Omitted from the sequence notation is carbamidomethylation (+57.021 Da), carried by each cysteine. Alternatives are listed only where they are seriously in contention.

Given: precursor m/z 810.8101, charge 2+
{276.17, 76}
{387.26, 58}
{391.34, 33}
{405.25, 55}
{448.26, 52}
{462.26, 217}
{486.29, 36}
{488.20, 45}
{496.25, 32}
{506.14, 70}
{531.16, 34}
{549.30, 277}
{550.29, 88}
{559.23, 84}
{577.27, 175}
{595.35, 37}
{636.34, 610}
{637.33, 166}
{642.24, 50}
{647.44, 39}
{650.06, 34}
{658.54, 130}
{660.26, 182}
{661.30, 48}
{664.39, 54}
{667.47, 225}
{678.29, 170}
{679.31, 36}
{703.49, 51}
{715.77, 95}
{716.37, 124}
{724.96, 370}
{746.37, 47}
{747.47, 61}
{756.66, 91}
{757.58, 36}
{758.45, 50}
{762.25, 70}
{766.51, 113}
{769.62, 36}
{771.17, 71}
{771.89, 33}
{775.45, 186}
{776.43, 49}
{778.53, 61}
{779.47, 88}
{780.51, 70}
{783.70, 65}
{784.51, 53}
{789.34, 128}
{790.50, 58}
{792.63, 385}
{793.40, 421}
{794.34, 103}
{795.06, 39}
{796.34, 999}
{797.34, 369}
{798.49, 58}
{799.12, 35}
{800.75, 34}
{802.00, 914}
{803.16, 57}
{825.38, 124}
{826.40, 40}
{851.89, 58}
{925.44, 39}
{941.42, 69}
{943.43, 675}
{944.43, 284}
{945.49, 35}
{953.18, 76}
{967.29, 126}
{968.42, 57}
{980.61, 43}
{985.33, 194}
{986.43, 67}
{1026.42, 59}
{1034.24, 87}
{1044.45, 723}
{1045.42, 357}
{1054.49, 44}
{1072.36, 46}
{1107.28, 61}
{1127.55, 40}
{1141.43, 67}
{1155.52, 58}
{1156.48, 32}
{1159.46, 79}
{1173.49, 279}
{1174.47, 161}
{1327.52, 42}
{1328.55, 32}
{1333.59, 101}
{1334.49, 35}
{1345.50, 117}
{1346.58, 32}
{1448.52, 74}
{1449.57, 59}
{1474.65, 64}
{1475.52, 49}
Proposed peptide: ATDCETFCSSGEEK - 99%
Chemical formula: C63H97N17O29S2
Calculated mass: 1619.6080 Da
Error: -1.4 ppm
Backbone bonds with an ion: 13 of 13
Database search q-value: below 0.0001
Fragment ions:
y2: 276.17
y3-H2O: 387.26
y3: 405.25
b4: 448.26
y4: 462.26
y5: 549.30
y5 isotope: 550.29
b5-H2O: 559.23
b5: 577.27
y6: 636.34
y6 isotope: 637.33
y11-H2O(2+): 658.54
b6-H2O: 660.26
y11(2+): 667.47
b6: 678.29
b6 isotope: 679.31
y12-H2O(2+): 715.77
y12(2+): 724.96
y13-H2O(2+): 766.51
y13(2+): 775.45
y7: 796.34
y7 isotope: 797.34
parent-H2O(2+): 802.00
b7: 825.38
b7 isotope: 826.40
y8-H2O: 925.44
y8: 943.43
y8 isotope: 944.43
b8-H2O: 967.29
b8-H2O isotope: 968.42
b8: 985.33
b8 isotope: 986.43
y9-H2O: 1026.42
y9: 1044.45
y9 isotope: 1045.42
b9-H2O: 1054.49
b9: 1072.36
b10-H2O: 1141.43
y10-H2O: 1155.52
b10: 1159.46
y10: 1173.49
y10 isotope: 1174.47
b12-H2O: 1327.52
b12-H2O isotope: 1328.55
y11: 1333.59
y11 isotope: 1334.49
b12: 1345.50
b12 isotope: 1346.58
y12: 1448.52
y12 isotope: 1449.57
b13: 1474.65
b13 isotope: 1475.52

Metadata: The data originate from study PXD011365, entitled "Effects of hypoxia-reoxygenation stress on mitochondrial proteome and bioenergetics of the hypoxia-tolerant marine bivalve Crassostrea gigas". The sample was sourced from Magallana gigas. Experimental condition: material: gill mitochondria; extract: phosphoprotein-enriched mitochondrial proteins. The protease used was trypsin. Expect fragment mass errors of up to 0.5 m/z.